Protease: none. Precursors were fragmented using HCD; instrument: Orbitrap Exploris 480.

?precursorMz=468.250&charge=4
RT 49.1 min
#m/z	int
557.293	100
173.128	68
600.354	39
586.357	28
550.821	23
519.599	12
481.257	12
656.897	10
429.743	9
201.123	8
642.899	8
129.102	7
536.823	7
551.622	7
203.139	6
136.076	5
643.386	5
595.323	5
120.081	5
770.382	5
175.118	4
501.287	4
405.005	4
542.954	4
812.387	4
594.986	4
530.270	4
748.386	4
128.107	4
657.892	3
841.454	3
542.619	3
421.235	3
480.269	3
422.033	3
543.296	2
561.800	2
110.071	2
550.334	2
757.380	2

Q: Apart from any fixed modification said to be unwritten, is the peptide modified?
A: No reportable modification.

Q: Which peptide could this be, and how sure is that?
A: {"SILDRYYTPTISRER": 0.99}

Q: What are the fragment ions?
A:
- imm. Y, 136.076
- a2, 173.128
- y1, 175.118
- b2, 201.123
- y7-NH3²⁺, 421.235
- y7²⁺, 429.743
- y8²⁺, 480.269
- y11³⁺, 481.257
- y12³⁺, 519.599
- y4-NH3, 530.270
- y13³⁺, 557.293
- y9²⁺, 561.800
- y14³⁺, 594.986
- y14³⁺+i, 595.323
- y12-NH3²⁺, 770.382
- y7-NH3, 841.454

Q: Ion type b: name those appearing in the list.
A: b2.